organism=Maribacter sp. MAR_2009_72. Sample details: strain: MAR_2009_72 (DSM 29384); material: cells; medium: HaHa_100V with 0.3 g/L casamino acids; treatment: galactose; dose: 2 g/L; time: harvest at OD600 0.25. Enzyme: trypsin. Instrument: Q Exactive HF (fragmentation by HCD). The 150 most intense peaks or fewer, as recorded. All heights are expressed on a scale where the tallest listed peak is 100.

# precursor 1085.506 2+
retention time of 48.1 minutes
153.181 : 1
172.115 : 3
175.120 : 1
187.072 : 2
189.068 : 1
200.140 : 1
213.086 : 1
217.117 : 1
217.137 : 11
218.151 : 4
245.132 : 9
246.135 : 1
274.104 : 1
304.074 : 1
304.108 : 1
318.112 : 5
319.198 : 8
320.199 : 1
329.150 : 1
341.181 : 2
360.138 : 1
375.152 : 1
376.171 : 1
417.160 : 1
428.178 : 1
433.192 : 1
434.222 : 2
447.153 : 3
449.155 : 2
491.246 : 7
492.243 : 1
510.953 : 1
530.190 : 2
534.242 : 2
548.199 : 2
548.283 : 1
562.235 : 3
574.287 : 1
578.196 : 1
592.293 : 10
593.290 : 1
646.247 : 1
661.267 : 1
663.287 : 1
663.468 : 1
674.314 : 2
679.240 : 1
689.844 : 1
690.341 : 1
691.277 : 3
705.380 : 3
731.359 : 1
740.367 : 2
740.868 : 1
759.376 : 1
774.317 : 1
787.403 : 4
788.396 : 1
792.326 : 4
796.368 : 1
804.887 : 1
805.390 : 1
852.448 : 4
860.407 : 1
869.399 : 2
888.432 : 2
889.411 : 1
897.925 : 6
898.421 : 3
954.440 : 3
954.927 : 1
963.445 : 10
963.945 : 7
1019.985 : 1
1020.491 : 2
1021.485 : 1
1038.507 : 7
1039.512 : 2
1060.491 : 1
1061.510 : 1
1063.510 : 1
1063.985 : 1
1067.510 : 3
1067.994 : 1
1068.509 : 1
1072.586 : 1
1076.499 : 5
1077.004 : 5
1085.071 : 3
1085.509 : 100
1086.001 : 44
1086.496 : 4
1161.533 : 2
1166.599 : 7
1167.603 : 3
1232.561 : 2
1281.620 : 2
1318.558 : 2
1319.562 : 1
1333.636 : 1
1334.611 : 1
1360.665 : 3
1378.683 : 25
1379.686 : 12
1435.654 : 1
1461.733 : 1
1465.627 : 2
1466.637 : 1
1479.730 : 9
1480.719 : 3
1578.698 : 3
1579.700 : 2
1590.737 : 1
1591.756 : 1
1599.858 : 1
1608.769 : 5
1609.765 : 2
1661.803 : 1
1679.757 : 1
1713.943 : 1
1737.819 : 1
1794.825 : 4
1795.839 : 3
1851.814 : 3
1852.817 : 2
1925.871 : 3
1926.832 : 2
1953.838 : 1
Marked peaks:
- y2, 218.151
- y3, 319.198
- y4, 434.222
- y5, 491.246
- y6, 592.293
- y7, 705.380
- y8, 852.448
- y10, 1038.507
- y11, 1166.599
- y12, 1281.620
- y13, 1378.683
- y13++, 689.844
- y14, 1479.730
- y14++, 740.367
- y15, 1608.769
- y15++, 804.887
- y16, 1737.819
- y16++, 869.399
- y17, 1794.825
- y17++, 897.925
- y18, 1925.871
- y18++, 963.445
- y19++, 1019.985
- b2, 245.132
- b3, 376.171
- b4, 433.192
- b5, 562.235
- b6, 691.277
- b7, 792.326
- b12, 1318.558
- b13, 1465.627
- b14, 1578.698
- b15, 1679.757
- b17, 1851.814
- y2-H2O, 200.140
- y6-H2O, 574.287
- y10-H2O, 1020.491
- y13-H2O, 1360.665
- y14-H2O, 1461.733
- y14-H2O++, 731.359
- y15-H2O, 1590.737
- y15-NH3++, 796.368
- y16-H2O++, 860.407
- y17-NH3++, 889.411
- y18-H2O++, 954.440
- y18-NH3++, 954.927
- b7-H2O, 774.317
- a2, 217.137
- a5, 534.242
- a6, 663.287
- precursor-H2O++, 1076.499
- precursor++, 1085.509
- internal GE, 187.072
- internal MG, 189.068
- internal PD, 213.086
- internal TGD, 274.104
- internal MGE, 318.112
- internal PDK, 341.181
- internal EET, 360.138
- internal TGDT, 375.152
- internal GEET, 417.160
- internal MGEE, 447.153
- internal PDKGEF, 674.314
- b2 isotope, 246.135
- y3 isotope, 320.199
- y13++ isotope, 690.341
- y14++ isotope, 740.868
- y15++ isotope, 805.390
- y17++ isotope, 898.421
- y18++ isotope, 963.945
- y10 isotope, 1039.512
- precursor-H2O++ isotope, 1077.004
- precursor++ isotope, 1086.001
- precursor++ 2nd isotope, 1086.496
- y11 isotope, 1167.603
- b12 isotope, 1319.562
- y13 isotope, 1379.686
- b13 isotope, 1466.637
- b14 isotope, 1579.700
- y15 isotope, 1609.765
- y17 isotope, 1795.839
- b17 isotope, 1852.817
Sequence: MIMGEETPDKGEFITGDTAK
ID confidence: firm
Molecular formula: C92H148N22O34S2; Theoretical neutral mass: 2168.9970 Da; Explained intensity: 87%; Residues whose order the peaks leave open: G11-E12, A19-K20